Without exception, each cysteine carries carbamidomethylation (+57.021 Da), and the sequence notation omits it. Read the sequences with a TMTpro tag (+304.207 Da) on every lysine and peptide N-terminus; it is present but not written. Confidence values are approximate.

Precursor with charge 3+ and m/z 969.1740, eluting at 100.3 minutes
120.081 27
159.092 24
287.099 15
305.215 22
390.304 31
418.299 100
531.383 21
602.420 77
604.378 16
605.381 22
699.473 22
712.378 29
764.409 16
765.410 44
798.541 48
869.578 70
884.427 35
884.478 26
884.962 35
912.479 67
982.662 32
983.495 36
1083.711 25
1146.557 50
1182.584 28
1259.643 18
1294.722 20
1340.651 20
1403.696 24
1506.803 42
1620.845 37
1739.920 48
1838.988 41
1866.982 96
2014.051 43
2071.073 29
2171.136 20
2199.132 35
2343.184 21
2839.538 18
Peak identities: b1 418.30; b3 602.42; b6 869.58; y9 1146.56; b5 798.54; y8 983.50; y7 884.43; b7 982.66; a1 390.30; y5 712.38; immonium F 120.08; b8 1083.71; y12 1403.70; b4 699.47; cleaved tag 305.22; b2 531.38; y10 1259.64
Interpretation: LLAPVALTCGSDGSLYVGDFNYIR, 0.99
PTMs: only the fixed ones | Elemental formula: C125[13C]7H206N30[15N]2O39S | Calculated mass: 2904.5016 Da | Precursor error: -0.5 ppm | Bonds covered: 14 of 23 | Stretches of unproven order: C9-D12, G13-S14, G18-D19, F20-R24

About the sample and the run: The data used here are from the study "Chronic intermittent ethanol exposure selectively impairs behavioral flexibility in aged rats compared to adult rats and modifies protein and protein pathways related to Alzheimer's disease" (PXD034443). This one is from Rattus norvegicus. Sample details: material: hippocampus; time: aged (70 weeks old at start); tmt mix: ethanol gavage and water gavage rats; fraction: 14. The protease here was trypsin. The instrument used was Q Exactive HF.